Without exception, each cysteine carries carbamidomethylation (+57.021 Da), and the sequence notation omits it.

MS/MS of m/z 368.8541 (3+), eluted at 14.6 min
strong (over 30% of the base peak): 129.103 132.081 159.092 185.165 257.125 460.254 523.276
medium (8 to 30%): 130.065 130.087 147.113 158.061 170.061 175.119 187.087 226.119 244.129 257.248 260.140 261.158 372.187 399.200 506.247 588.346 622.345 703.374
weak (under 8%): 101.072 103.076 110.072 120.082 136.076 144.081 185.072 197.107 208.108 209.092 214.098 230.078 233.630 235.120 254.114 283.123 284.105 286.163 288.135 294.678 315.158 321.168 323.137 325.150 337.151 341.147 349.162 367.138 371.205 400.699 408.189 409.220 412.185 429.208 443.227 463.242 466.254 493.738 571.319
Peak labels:
y1: 147.11
y2: 261.16
y4: 460.25
y5: 588.35
y5^2: 294.68
y6: 703.37
b2: 288.14
y1-18: 129.10
y1-17: 130.09
y2-17: 244.13
y3-18: 371.21
y3-17: 372.19
y4-17: 443.23
y5-17: 571.32
y5-17^2: 286.16
y7-17^2: 400.70
y8-17^2: 493.74
a2: 260.14
NDKA internal: 429.21
immonium Q: 101.07
immonium W: 159.09
Peptide matches:
1. TWNDKAQNK (confidence 99%)
Mods: none; Formula: C47H73N15O16; Explained intensity: 37%; Backbone bonds with an ion: 6 of 8; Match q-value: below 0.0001; Order taken from the database: T1-W2, A6-Q7

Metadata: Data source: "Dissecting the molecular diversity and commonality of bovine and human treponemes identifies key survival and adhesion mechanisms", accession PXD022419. Digestion was done with trypsin. The peptides were measured on Q Exactive.